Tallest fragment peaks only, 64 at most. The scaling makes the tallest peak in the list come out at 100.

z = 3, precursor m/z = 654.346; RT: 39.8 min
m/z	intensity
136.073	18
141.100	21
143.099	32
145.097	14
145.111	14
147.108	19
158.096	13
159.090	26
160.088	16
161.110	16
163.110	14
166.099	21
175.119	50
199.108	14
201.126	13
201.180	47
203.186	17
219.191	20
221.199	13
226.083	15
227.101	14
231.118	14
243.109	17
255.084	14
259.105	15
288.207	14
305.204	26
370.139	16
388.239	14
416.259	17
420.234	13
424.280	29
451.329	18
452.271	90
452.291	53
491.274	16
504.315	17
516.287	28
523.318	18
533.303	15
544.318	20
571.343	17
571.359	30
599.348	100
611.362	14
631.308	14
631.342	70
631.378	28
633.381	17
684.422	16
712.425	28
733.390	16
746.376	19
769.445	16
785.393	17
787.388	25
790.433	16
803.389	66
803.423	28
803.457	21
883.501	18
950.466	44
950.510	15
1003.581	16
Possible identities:
  (+304.21)-FFLGNQFGDSQQLR (0.99)
Formula: C82[13C]7H133N24[15N]O25
Theoretical neutral mass: 1960.0110 Da
Intensity explained: 35%
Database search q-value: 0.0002
Marked peaks:
y1: 175.119
y2: 288.207
y3: 416.259
y4: 544.318
y5: 631.342
y6: 746.376
y7: 803.389
y8: 950.466
b2: 599.348
b3: 712.425
b4: 769.445
b5: 883.501
y7-H2O: 785.393
a1: 424.280
a2: 571.359

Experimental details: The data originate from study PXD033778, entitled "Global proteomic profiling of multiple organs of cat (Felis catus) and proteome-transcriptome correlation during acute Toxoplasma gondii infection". Sample from Felis catus. The sample: time: 7 days post-infection. The protein sample was treated with trypsin for digestion. Which instrument? TripleTOF 5600.